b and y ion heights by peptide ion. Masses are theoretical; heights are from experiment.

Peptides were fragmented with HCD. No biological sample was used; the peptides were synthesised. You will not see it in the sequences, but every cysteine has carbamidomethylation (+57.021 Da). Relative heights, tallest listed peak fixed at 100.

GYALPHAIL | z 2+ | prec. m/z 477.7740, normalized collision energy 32
132.102 13 y1
221.092 96 b2
292.129 55 b3
453.282 26 y4
550.335 100 y5
663.419 17 y6
710.362 8 b7
734.456 24 y7
823.446 4 b8

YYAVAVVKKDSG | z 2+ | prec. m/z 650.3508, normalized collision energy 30
163.071 2 y2
327.134 86 b2
366.716 3 y7^2
398.171 100 b3
402.235 7 y8^2
406.193 19 y4
451.769 9 y9^2
487.287 36 y10^2
497.239 11 b4
534.288 26 y5
568.277 12 b5
568.819 27 y11^2
569.319 21 b10^2
612.835 5 b11^2
633.357 44 y6
667.345 8 b6
732.425 32 y7
803.462 78 y8
902.531 32 y9
973.568 56 y10
1022.603 3 b9
1137.630 4 b10

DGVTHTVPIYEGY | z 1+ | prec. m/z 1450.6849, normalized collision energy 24
510.231 6 b5
611.278 16 b6
710.347 100 b7
741.345 24 y6
807.400 2 b8
840.414 9 y7
920.484 19 b9
941.461 3 y8
1078.520 7 y9
1083.547 12 b10
1179.568 5 y10
1212.589 23 b11
1269.611 7 b12
1335.658 13 y12

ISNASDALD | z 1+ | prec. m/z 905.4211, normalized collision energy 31
201.123 20 b2
247.129 16 y2
315.166 71 b3
386.203 73 b4
473.235 14 b5
588.262 40 b6
659.299 100 b7
772.384 24 b8

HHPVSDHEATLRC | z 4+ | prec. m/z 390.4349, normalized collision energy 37
138.066 13 b2^2
179.048 9 y1
236.127 3 b4^2
270.793 4 b7^3
275.125 100 b2
279.643 2 b5^2
313.807 2 b8^3
335.150 15 y2
337.156 7 b6^2
372.178 1 b3
405.686 4 b7^2
443.714 8 y7^2
448.234 17 y3
471.246 2 b4
501.227 2 y8^2
544.743 3 y9^2
549.281 27 y4
620.318 35 y5
673.305 8 b6
749.361 19 y6
886.420 2 y7

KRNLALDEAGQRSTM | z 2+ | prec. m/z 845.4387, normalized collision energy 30
285.203 11 b2
399.246 7 b3
512.330 4 b4
583.367 4 b5
622.298 2 y5
676.873 28 b12^2
679.319 5 y6
696.452 6 b6
720.389 5 b13^2
750.356 32 y7
770.913 11 b14^2
781.391 22 y14^2
811.478 100 b7
879.399 99 y8
940.521 20 b8
994.426 10 y9
1011.558 5 b9
1068.580 3 b10
1107.510 7 y10
1178.547 7 y11
1196.638 3 b11
1291.631 6 y12
1405.674 10 y13

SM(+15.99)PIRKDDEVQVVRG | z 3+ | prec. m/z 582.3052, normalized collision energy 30
235.075 15 b2
331.209 3 y3
422.721 2 b7^2
430.277 7 y4
480.234 2 b8^2
544.756 2 b9^2
558.336 14 y5
650.852 2 y11^2
657.404 4 y6
707.394 2 y12^2
755.920 100 y13^2
786.447 4 y7
901.474 2 y8

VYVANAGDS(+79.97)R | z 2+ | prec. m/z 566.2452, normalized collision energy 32
175.119 7 y1
263.139 100 b2
342.117 5 y2
362.207 16 b3
433.245 3 b4
435.179 1 y8^2
457.144 1 y3
514.166 13 y4
547.287 1 b5
585.203 10 y5
699.246 19 y6
770.283 46 y7
869.351 40 y8
1032.415 6 y9

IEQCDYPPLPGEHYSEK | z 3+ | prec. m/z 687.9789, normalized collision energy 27
147.113 4 y1
243.134 20 b2
276.155 2 y2
363.187 3 y3
371.193 9 b3
473.717 76 y8^2
526.251 4 y4
530.259 1 y9^2
531.223 2 b4
578.785 6 y10^2
627.312 100 y11^2
646.250 9 b5
663.310 5 y5
708.843 9 y12^2
766.357 4 y13^2
809.313 33 b6
846.372 10 y14^2
849.374 7 y7
850.375 3 b14^2
906.366 8 b7
910.401 6 y15^2
946.427 81 y8
974.923 3 y16^2
1003.419 2 b8
1059.510 3 y9
1116.503 4 b9
1156.563 14 y10
1253.616 12 y11

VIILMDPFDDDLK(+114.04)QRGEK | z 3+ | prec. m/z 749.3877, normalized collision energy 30
147.113 1 y1
213.160 43 b2
326.244 18 b3
333.177 1 y3
439.328 3 b4
601.810 3 y9^2
617.337 4 y5
659.323 3 y10^2
732.857 3 y11^2
781.384 100 y12^2
838.897 28 y13^2
859.474 5 y6
904.418 41 y14^2
960.960 37 y15^2
972.559 10 y7
1017.502 40 y16^2
1074.044 1 y17^2
1087.585 5 y8
1202.612 3 y9
1317.639 3 y10
1464.708 1 y11
1561.760 3 y12

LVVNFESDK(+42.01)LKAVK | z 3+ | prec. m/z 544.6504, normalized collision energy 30
147.113 12 y1
213.160 35 b2
246.181 4 y2
312.228 1 b3
317.218 6 y3
445.313 3 y4
465.785 6 y8^2
530.306 7 y9^2
558.397 2 y5
603.840 34 y10^2
660.862 47 y11^2
702.382 2 b6
710.396 100 y12^2
728.503 4 y6
759.930 14 y13^2
843.530 3 y7
930.562 19 y8
1059.604 14 y9
1206.673 9 y10
1320.716 1 y11